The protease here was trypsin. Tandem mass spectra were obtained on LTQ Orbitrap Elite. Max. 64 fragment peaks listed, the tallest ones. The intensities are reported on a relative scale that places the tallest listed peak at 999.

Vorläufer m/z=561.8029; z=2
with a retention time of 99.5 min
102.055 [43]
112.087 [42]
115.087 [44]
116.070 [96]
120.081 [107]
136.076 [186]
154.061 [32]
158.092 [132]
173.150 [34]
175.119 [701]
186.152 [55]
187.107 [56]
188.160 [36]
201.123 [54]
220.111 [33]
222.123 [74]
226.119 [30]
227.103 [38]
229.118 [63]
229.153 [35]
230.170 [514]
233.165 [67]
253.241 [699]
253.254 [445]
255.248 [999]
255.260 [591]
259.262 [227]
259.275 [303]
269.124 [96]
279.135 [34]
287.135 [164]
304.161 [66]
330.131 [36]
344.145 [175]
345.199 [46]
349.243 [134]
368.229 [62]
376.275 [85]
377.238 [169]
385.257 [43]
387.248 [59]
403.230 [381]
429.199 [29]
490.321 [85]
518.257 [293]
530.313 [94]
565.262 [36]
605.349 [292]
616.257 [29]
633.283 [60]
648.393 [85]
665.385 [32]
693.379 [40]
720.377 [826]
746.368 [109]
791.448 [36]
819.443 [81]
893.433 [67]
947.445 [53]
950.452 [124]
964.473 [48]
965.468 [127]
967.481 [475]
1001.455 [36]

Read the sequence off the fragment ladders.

Precursor: m/z 561.8029; charge: 2+; neutral mass: 1121.591 Da.

From the C-terminus, the y series, with water plus one proton (19.018) as its origin:
y1 175.119: +156.101 = R
y2 304.161: +129.042 = E
y3 403.230: +99.069 = V
y4 518.257: +115.027 = D
y5 633.283: +115.026 = D
y6 746.368: +113.085 = L/I
What is left from the last y ion to MH+: 376.23 = F with the terminal +229.16

b series, read from the N-terminus, starting from a proton (1.007):
b1 377.238: +376.231 = F with the terminal +229.16
b2 490.321: +113.083 = L/I
b3 605.349: +115.028 = D
b4 720.377: +115.028 = D
b5 819.443: +99.066 = V
Last b -> MH+ - H2O (whole peptide): 285.14 = a gap (could be E + R, or V + W, in either order)

The matched peptide reads [TMT6plex]-FIDDVER and has a calculated mass of 1121.592 Da. These steps cannot tell L from I.

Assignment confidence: 99%
Peaks accounted for: imm E = 102.055, imm R-NH3 = 112.087, imm F = 120.081, y1-NH3 = 158.092, y1 = 175.119, cleaved tag = 230.170, y2-NH3 = 287.135, y2 = 304.161, int DDV = 330.131, int IDD = 344.145, a1 = 349.243, b1 = 377.238, y3 = 403.230, b2 = 490.321, y4 = 518.257, b3 = 605.349, y5-NH3 = 616.257, y5 = 633.283, b4 = 720.377, y6 = 746.368, a5 = 791.448, b5 = 819.443